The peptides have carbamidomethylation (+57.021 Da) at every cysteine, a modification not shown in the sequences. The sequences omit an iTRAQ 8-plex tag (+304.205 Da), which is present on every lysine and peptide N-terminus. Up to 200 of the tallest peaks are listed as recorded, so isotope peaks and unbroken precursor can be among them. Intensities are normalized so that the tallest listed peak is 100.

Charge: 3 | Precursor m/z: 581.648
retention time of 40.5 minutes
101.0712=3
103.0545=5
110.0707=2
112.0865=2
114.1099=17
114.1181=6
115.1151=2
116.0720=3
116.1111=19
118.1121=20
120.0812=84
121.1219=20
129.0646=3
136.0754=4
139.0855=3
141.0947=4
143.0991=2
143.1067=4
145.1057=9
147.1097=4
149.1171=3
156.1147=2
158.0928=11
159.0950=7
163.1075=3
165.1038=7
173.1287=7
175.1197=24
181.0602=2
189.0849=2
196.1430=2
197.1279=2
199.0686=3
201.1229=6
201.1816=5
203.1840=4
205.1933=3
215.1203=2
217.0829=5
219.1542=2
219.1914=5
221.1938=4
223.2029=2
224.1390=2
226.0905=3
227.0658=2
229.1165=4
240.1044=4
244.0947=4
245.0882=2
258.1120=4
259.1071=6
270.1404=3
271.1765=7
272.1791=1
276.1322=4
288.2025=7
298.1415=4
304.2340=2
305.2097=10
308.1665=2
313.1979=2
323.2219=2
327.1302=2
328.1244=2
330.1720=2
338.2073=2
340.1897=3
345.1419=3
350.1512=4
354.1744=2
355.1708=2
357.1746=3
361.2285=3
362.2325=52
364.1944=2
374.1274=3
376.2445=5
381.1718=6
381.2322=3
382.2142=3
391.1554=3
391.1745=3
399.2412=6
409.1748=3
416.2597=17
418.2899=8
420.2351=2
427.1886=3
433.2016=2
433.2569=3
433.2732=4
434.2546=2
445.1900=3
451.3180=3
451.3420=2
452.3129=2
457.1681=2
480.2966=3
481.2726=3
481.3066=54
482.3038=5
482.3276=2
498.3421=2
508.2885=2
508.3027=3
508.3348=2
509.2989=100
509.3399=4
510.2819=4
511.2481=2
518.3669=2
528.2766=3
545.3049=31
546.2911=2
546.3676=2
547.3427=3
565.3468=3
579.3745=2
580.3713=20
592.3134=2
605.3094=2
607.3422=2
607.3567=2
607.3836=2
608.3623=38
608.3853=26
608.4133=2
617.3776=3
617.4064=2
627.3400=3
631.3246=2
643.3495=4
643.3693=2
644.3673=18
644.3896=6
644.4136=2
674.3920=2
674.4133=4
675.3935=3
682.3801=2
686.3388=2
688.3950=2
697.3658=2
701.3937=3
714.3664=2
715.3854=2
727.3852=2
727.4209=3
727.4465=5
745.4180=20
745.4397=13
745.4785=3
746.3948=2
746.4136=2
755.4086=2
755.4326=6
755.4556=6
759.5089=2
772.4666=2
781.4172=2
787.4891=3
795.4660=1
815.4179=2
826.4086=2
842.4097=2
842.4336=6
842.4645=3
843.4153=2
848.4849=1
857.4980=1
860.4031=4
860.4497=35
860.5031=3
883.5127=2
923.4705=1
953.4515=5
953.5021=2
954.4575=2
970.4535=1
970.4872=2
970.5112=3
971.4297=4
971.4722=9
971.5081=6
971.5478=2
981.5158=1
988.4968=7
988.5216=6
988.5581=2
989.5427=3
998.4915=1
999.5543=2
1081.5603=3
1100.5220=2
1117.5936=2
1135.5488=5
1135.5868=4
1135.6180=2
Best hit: GFVFQDTVEQLR (very high)
Chemical formula: C72[13C]7H123N20[15N]O23 | Share of listed intensity explained: 52% | Bonds covered: 11 of 11 | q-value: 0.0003 | Protein's organism: Felis catus | Measured neutral mass: 1741.922 Da | Order not shown by the fragments: none
What each peak is: b2 509.2989 | a2 481.3066 | b1 362.2325 | b3 608.3623 | y7 860.4497 | y4 545.3049 | y1 175.1197 | reporter 118.1121 | y6 745.4180 | reporter 121.1219 | reporter 116.1111 | y5 644.3673 | y3 416.2597 | reporter 114.1099 | y1-NH3 158.0928 | tag ion 305.2097 | y8-NH3 971.4722 | y2 288.2025 | y8 988.4968 | internal TV-CO 173.1287 | y2-NH3 271.1765 | y7-H2O 842.4336 | b4 755.4326 | internal TV 201.1229 | y3-NH3 399.2412 | reporter 114.1181 | a4 727.4465 | internal DT 217.0829 | internal VE 229.1165 | internal FQ 276.1322 | y9 1135.5868 | internal VEQ 357.1746 | y4-NH3 528.2766 | y6-H2O 727.4209 | internal DTVE 445.1900 | y8-H2O 970.5112 | y5-NH3 627.3400 | immonium Q 101.0712 | b7-H2O 1081.5603 | internal DT-H2O 199.0686 | internal QDT 345.1419 | immonium R-NH3 112.0865 | reporter 115.1151 | internal QDT-H2O 327.1302 | internal DT-CO 189.0849 | y7-NH3 843.4153 | y2-NH3 13C 272.1791

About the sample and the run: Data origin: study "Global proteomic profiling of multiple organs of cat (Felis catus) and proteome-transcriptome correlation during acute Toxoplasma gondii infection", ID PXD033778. Biological source: Felis catus. The digest was prepared with trypsin. Measurements were performed with TripleTOF 5600 as the instrument.